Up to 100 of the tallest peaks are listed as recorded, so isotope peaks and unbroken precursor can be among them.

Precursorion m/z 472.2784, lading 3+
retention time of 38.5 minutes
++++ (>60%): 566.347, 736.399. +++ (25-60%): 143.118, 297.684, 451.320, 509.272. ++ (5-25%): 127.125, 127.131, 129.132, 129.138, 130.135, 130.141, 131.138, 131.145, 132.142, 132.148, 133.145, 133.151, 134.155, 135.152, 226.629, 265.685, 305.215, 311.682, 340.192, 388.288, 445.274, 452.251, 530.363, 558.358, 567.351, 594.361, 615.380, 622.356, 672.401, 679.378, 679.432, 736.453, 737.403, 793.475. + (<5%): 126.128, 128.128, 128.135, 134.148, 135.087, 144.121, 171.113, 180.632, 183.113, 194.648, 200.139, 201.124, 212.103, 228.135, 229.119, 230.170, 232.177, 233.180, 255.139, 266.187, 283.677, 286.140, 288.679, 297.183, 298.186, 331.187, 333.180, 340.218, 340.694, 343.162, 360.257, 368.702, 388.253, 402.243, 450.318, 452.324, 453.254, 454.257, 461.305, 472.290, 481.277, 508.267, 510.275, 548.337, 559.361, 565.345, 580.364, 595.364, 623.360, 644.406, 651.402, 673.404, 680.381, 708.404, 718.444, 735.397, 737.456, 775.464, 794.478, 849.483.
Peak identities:
- y1 +K(tmtpro), 451.320
- y2 +D, 566.347
- y2^2+, 283.677
- y3 +L, 679.432
- y3^2+, 340.218
- y4 +G, 736.453
- y5 +G, 793.475
- b1 +(tmtpro)-M(ox), 452.251
- b2 +G, 509.272
- b3 +I, 622.356
- b4 +G, 679.378
- b5 +G, 736.399
- b6 +L, 849.483
- y2-H2O, 548.337
- y4-H2O, 718.444
- y5-H2O, 775.464
- y6-NH3^2+, 445.274
- b3-CH4SO, 558.358
- b4-CH4SO, 615.380
- b5-CH4SO, 672.401
- a2, 481.277
- a3, 594.361
- a5, 708.404
- GI-CO internal, 143.118
- GI internal, 171.113
- LD-CO internal, 201.124
- GIG internal, 228.135
- LD internal, 229.119
- GLD internal, 286.140
- GGLD internal, 343.162
- intact tag, 305.215
- tag reporter, 126.128
- tag reporter, 127.125
- tag reporter, 127.131
- tag reporter, 128.128
- tag reporter, 128.135
- tag reporter, 129.132
- tag reporter, 129.138
- tag reporter, 130.135
- tag reporter, 130.141
- tag reporter, 131.138
- tag reporter, 131.145
- tag reporter, 132.142
- tag reporter, 132.148
- tag reporter, 133.145
- tag reporter, 133.151
- tag reporter, 134.148
- tag reporter, 134.155
- tag reporter, 135.152
- GI-CO internal 13C, 144.121
- y1 13C, 452.324
- b1 13C, 453.254
- b2 13C, 510.275
- b3-CH4SO 13C, 559.361
- y2 13C, 567.351
- a3 13C, 595.364
- b3 13C, 623.360
- b5-CH4SO 13C, 673.404
- b4 13C, 680.381
- b5 13C, 737.403
- y4 13C, 737.456
- y5 13C, 794.478
Best hit: (tmtpro)-M(ox)GIGGLDK(tmtpro)
Est. probability: 99%
Precursor error: -0.9 ppm
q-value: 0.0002
From protein: Vesicle-fusing ATPase (Nsf, P46460)
Location: 218-225
Precursor neutral mass: 1413.813 Da
Order not fixed by the main ion series: none

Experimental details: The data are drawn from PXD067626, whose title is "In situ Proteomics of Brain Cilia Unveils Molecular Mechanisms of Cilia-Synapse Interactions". Sample from Mus musculus. Conditions of this sample: extract: streptavidin-enriched biotinylated proteins; fraction: fraction 6. Enzyme: trypsin. Method used for fragmentation: HCD.